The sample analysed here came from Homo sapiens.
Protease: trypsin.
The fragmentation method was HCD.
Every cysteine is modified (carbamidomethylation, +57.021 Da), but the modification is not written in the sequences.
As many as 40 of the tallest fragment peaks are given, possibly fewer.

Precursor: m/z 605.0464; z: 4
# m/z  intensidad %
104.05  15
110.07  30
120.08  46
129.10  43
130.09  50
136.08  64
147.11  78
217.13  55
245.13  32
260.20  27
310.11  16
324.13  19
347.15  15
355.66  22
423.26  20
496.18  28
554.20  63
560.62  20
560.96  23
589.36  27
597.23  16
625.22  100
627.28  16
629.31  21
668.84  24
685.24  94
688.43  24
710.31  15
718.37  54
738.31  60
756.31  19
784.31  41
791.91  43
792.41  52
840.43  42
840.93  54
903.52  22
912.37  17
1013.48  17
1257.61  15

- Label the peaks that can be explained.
  Imm-H at 110.07 | Imm-F at 120.08 | y1-H2O at 129.10 | y1-NH3 at 130.09 | Imm-Y at 136.08 | y1 at 147.11 | int(PF-CO) at 217.13 | int(PF) at 245.13 | y2 at 260.20 | int(DHG) at 310.11 | b3 at 324.13 | y3 at 423.26 | b5 at 496.18 | y14^3 at 560.62 | y14^3 isotope at 560.96 | a6 at 597.23 | b6 at 625.22 | y11^2 at 668.84 | a7 at 710.31 | y12^2 at 718.37 | b7 at 738.31 | y13^2 at 791.91 | y13^2 isotope at 792.41 | y14^2 at 840.43 | y14^2 isotope at 840.93

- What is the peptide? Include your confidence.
  ADHGDELPFVFRSFFGGN[+0.9840]YIK
ID confidence: 0.99

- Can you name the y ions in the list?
  y1, y2, y3, y11, y12, y13 and y14.

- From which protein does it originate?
  Cocaine esterase (CES2, O00748), residues 455 to 475.

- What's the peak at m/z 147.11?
  The peak at m/z 147.11 belongs to y1, i.e. the last residue (K), charge 1+.

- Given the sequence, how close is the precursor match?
  From the calculated m/z, 605.0445, an error of +3.2 ppm follows.